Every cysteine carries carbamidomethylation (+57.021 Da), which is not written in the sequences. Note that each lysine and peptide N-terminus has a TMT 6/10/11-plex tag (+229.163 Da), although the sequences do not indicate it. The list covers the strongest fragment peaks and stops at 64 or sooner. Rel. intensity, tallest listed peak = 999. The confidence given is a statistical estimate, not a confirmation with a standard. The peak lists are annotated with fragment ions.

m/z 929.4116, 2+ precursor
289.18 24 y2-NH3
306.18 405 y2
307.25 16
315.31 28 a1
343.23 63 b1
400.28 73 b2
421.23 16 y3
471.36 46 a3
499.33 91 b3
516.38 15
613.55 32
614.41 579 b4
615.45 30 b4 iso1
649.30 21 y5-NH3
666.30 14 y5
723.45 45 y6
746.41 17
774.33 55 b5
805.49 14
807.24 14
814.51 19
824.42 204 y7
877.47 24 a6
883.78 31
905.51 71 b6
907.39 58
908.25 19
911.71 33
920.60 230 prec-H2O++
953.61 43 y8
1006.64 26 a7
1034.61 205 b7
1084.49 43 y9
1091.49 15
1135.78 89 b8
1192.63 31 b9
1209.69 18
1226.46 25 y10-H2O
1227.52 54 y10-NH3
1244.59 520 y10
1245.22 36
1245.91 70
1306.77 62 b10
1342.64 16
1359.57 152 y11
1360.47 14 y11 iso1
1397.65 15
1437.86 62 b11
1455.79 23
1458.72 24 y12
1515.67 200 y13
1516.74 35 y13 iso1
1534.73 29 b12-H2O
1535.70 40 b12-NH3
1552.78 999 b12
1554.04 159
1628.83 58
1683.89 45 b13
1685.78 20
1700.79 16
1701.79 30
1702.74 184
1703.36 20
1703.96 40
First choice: LGVDCMETGNMDMR
Est. probability: 99%
Theoretical neutral mass: 1856.8092 Da; Precursor error: -0.3 ppm; Share of listed intensity explained: 83%; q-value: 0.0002

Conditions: Sample species: Paratrimastix pyriformis. Sample conditions: material: cells; tmt channels: differential centrifugation subcellular fractions (LOPIT). Digestion was done with trypsin. MS2 spectra: CID, acquired on Orbitrap Fusion. Fragment masses are of low resolution, good to about 0.5 m/z.